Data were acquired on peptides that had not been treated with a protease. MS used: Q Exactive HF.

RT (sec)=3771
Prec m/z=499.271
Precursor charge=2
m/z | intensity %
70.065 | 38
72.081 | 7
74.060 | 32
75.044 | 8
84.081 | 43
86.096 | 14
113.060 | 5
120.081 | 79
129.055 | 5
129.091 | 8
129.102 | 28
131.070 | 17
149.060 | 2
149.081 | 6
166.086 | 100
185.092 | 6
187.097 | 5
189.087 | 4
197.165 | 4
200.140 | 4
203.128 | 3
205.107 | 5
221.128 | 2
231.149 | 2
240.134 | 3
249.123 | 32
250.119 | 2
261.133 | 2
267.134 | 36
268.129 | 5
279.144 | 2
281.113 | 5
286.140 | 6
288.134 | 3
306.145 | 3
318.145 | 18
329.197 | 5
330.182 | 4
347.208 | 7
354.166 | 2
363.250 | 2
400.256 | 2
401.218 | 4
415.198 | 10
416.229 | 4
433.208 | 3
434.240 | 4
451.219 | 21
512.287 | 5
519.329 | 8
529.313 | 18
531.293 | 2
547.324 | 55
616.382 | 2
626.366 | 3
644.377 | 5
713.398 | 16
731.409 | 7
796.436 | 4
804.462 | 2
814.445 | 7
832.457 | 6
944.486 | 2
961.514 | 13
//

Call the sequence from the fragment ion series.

Charge 2+ and m/z 499.271 put the neutral mass of the precursor at 996.527 Da.

Stepping through the y ions from the C-terminus, beginning from water plus a proton (19.018):
y1 166.086: +147.068 = F
y2 267.134: +101.048 = T
y3 354.166: +87.032 = S
y4 451.219: +97.053 = P
Difference between MH+ and the last y ion: 546.32 = residues left unassigned

b series from the N-terminal end, starting value H+ (1.007):
b2 200.140: +199.133 = a gap that may be A + K (this step gives no order)
b3 347.208: +147.068 = F
b4 434.240: +87.032 = S
b5 547.324: +113.084 = L/I
b6 644.377: +97.053 = P
b7 731.409: +87.032 = S
b8 832.457: +101.048 = T
Gap from the last b ion to MH+ - H2O: 147.07 = F

Together the steps give [gap 199.133]FSLPSTF, with each open stretch written as its mass. L stands for leucine or isoleucine, which have the same mass.

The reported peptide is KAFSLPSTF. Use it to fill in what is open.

199.133: KA, 199.132 by calculation
Total: 996.528 Da calculated, 996.527 Da from the precursor.

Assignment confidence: high, 99%
Fragment matches:
- 166.086: y1
- 120.081: immonium F
- 547.324: b5
- 84.081: immonium K-17
- 70.065: immonium P
- 267.134: y2
- 249.123: y2-18
- 74.060: immonium T
- 451.219: y4
- 529.313: b5-18
- 713.398: b7-18
- 86.096: immonium L/I
- 519.329: a5
- 814.445: b8-18
- 731.409: b7
- 347.208: b3
- 286.140: PST internal
- 832.457: b8
- 185.092: PS internal
- 268.129: PST-18 internal
- 329.197: b3-18
- 644.377: b6
- 330.182: b3-17
- 189.087: ST internal
- 200.140: b2
- 434.240: b4
- 416.229: b4-18
- 433.208: y4-18
- 288.134: AFS-18 internal
- 306.145: AFS internal
- 626.366: b6-18
- 354.166: y3
- 804.462: a8
- 616.382: a6